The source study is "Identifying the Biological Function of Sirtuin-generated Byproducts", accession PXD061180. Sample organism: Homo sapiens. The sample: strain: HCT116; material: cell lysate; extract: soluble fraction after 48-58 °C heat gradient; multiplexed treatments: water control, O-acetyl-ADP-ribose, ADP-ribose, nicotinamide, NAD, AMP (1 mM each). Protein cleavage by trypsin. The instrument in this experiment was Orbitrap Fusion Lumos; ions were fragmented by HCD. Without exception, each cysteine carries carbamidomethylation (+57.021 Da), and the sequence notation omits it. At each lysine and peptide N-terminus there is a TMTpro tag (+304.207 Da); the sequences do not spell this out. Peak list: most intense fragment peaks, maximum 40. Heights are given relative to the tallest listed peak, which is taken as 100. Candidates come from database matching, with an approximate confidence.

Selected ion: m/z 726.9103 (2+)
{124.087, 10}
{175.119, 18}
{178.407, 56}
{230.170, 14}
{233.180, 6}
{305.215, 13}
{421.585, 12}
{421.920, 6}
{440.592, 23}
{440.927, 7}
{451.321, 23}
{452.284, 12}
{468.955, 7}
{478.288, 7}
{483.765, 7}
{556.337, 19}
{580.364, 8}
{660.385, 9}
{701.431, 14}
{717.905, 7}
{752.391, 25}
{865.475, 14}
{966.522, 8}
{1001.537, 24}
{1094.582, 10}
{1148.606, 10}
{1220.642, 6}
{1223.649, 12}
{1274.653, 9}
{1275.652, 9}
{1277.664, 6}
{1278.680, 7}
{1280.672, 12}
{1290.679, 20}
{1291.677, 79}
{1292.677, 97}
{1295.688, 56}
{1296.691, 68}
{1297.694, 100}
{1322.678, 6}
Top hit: FGNEITQLAR
Reliability: 99%
PTMs: only the fixed ones
Calculated mass: 1451.8057 Da
Precursor mass error: +0.2 ppm
Matched intensity: 17%
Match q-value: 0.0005
Protein: Nuclear protein localization protein 4 homolog (NPLOC4, Q8TAT6)
Species: Homo sapiens
Precursor neutral mass: 1451.806 Da
Matched peaks: y1 at 175.119, tag ion at 305.215, b1 at 452.284, y6 at 701.431, precursor-H2O^2 at 717.905, b4 at 752.391, b5 at 865.475, b6 at 966.522, y9 at 1001.537, b7 at 1094.582